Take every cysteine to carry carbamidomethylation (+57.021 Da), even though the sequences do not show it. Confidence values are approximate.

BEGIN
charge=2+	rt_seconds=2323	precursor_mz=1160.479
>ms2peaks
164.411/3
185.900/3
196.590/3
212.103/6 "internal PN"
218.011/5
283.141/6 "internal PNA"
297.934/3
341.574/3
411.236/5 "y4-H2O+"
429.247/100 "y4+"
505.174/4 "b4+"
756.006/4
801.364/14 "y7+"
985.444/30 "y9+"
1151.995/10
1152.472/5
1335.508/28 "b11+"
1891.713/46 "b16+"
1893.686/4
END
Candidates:
1. TCQDVNECGRDPSPCDPNAK	possible, 60%

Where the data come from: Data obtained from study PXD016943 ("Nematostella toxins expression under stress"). The sample comes from Nematostella vectensis. Experimental condition: material: whole polyps (3 females pooled); strain: North Carolina population; treatment: control (20 °C, normal conditions). Digestion enzyme: trypsin. Fragmentation was carried out by HCD, with Q Exactive as the instrument.